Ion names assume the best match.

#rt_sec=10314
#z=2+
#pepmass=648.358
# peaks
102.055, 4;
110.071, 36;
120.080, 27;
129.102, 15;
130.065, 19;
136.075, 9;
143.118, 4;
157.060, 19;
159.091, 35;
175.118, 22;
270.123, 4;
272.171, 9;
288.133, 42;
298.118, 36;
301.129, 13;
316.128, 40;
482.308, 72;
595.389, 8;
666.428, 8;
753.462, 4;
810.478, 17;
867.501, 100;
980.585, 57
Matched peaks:
m/z 175.118: y1 +R
m/z 272.171: y2 +P
m/z 482.308: y4 +PL
m/z 595.389: y5 +I
m/z 666.428: y6 +A
m/z 753.462: y7 +S
m/z 810.478: y8 +G
m/z 867.501: y9 +G
m/z 980.585: y10 +L
m/z 316.128: b2 +EW
m/z 298.118: b2-H2O
m/z 102.055: a1
m/z 288.133: a2
m/z 159.091: immonium W
Best hit: EWLGGSAIPLPR
Match confidence: high
Alternative assignments: none
PTMs: none | Elemental formula: C60H94N16O16 | Monoisotopic mass: 1294.7034 Da | Share of listed intensity explained: 76% | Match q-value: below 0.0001 | Protein match: Hydrolase, haloacid dehalogenase-like family (PP_1907, Q88LM3) | Protein positions: 213-224 | Measured neutral mass: 1294.701 Da

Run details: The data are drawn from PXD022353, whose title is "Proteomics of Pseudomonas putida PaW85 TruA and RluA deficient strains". Species: Pseudomonas putida KT2440. Protein digestion was performed with trypsin. The mass spectrometer was LTQ Orbitrap XL.